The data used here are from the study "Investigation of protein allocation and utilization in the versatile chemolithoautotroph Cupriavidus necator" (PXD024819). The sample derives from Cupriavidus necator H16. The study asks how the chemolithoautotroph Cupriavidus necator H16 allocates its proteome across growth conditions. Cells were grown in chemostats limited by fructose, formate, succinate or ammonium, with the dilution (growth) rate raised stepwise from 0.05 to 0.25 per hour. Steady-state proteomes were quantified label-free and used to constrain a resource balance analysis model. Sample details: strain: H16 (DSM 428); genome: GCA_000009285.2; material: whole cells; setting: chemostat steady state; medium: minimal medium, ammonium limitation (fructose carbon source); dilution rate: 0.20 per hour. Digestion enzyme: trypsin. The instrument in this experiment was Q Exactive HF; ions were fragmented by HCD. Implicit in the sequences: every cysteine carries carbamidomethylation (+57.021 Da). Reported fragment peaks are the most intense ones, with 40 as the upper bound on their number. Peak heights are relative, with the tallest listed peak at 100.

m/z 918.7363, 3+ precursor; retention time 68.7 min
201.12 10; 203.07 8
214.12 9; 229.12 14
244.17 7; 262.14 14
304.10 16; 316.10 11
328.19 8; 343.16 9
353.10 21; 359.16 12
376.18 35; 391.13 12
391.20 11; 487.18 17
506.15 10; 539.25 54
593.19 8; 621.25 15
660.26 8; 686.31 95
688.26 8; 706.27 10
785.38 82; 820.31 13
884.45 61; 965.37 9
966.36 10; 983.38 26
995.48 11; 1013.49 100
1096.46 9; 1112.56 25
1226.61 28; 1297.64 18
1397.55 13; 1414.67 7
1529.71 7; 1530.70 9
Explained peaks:
201.12,int(SL)
203.07,b(2)
214.12,int(NV)
229.12,int(VE)
262.14,y(2)
304.10,int(MGD)
316.10,b(3)-H2O
328.19,int(VEV)
343.16,int(NVE)
359.16,y(3)-NH3
376.18,y(3)
391.13,b(4)
391.20,int(LNY)
506.15,b(5)
539.25,y(4)
593.19,b(6)
686.31,y(5)
688.26,b(7)-H2O
706.27,b(7)
785.38,y(6)
820.31,b(8)
884.45,y(7)
965.37,b(9)-H2O
966.36,b(9)-NH3
983.38,b(9)
995.48,y(8)-H2O
1013.49,y(8)
1096.46,b(10)
1112.56,y(9)
1226.61,y(10)
1397.55,b(13)
1414.67,y(12)
1529.71,y(13)
1530.70,y(13) 13C
Candidates: {"DSMGDSLNYLEDGMNVEVVFYNDK": "99%"}
PTMs: none | Elemental formula: C118H176N28O44S2 | Calculated monoisotopic mass: 2753.1837 Da | Share of listed intensity explained: 90% | Cleavages seen: 20 of 23 | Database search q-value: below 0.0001 | Organism: Cupriavidus necator | Residues the ladder does not order: D1-S2, M3-G4, D23-K24